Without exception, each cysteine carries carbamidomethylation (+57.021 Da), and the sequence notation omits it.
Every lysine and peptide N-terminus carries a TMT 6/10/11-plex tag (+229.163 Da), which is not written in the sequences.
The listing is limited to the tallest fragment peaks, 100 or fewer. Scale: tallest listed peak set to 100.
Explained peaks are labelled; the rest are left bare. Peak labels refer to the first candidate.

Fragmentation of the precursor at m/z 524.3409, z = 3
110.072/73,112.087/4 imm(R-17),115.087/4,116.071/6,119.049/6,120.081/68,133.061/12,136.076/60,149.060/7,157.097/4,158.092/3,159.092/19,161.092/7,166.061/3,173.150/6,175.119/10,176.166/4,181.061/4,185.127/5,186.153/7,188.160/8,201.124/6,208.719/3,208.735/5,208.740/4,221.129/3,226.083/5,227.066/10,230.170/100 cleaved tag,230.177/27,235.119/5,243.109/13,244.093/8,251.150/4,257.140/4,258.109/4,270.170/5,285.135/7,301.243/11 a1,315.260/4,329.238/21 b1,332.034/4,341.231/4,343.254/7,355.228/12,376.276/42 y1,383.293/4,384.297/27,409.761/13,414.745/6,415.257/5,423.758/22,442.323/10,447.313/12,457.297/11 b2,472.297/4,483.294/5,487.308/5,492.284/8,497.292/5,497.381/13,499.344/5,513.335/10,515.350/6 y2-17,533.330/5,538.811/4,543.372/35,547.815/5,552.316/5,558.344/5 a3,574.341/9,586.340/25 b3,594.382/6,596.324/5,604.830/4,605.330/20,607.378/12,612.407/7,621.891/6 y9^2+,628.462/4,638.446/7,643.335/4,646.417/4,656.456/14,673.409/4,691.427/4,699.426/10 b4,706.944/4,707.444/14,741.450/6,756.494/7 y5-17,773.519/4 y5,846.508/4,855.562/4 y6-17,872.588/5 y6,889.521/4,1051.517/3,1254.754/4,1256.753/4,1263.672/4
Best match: VQEIVGALRK
Est. probability: 90%
Lower-ranked matches: none
Modifications: only the fixed ones
Molecular formula: C65[13C]8H129N17[15N]2O18
Error: +2.3 ppm
Bonds covered: 6 of 9
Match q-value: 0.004
Taxon: Homo sapiens

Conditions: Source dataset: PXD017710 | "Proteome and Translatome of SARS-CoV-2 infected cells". The sample was prepared from Homo sapiens. Experimental condition: run type: fraction series; material: cells; fraction: 7. The peptides result from digestion with trypsin. How were the spectra acquired? On Q Exactive HF, using HCD.